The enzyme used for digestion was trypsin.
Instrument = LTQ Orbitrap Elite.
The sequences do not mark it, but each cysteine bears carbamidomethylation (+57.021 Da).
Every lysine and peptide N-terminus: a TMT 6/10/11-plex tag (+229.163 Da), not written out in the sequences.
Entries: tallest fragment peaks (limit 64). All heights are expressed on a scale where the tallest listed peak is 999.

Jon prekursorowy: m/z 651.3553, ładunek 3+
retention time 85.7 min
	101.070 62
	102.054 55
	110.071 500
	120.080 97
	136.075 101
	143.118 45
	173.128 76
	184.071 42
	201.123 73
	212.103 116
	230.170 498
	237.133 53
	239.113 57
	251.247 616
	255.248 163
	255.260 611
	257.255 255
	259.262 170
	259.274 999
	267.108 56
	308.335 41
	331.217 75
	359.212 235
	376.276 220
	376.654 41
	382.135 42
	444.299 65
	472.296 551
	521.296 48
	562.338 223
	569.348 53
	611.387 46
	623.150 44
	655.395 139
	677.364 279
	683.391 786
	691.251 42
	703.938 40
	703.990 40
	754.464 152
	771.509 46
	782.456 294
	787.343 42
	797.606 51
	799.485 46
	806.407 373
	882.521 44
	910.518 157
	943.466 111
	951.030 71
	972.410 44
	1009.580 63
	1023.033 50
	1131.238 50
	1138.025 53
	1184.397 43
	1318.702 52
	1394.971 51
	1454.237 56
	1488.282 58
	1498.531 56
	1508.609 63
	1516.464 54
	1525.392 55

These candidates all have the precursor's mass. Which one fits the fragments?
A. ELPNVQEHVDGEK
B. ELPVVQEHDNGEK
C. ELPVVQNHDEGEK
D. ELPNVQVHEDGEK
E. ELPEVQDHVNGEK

D (ELPNVQVHEDGEK). How many b and y ions does each candidate match? 9 for A, 5 for B, 8 for C, 12 for D and 5 for E.

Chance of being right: 0.99
Explained peaks: 683.391 [b4] | 472.296 [b2] | 110.071 [imm(H)] | 230.170 [cleaved tag] | 806.407 [y5] | 782.456 [b5] | 677.364 [y4] | 359.212 [b1] | 562.338 [y3] | 376.276 [y1] | 910.518 [b6] | 754.464 [a5] | 655.395 [a4] | 212.103 [int PN] | 943.466 [y6] | 331.217 [a1] | 444.299 [a2] | 1009.580 [b7] | 101.070 [imm(Q)] | 239.113 [int HE-CO] | 267.108 [int HE] | 102.054 [imm(E)] | 237.133 [int VH] | 569.348 [b3] | 882.521 [a6] | 382.135 [int HED]